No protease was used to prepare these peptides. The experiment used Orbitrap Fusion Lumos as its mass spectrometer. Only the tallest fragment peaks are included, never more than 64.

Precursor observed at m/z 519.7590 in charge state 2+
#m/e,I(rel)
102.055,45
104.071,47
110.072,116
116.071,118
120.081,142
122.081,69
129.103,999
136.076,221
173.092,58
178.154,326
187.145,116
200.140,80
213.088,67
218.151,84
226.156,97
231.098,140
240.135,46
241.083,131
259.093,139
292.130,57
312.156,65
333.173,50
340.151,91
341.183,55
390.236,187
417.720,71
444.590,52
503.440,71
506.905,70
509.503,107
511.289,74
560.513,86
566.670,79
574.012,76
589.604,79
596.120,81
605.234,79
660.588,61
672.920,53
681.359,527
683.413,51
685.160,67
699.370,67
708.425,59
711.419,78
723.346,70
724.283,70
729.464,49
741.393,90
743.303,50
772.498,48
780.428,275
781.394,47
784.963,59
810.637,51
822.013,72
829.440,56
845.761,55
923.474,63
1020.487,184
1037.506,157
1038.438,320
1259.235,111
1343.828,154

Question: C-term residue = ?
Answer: A = alanine.

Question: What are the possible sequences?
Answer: EEVYQTAKA
Match probability: 98%

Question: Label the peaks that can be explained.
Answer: a1 (102.055), imm Y (136.076), y2-H2O (200.140), y2 (218.151), a2 (231.098), b2-H2O (241.083), b2 (259.093), b3-H2O (340.151), y6²⁺ (341.183), y4 (390.236), y6 (681.359), y7 (780.428)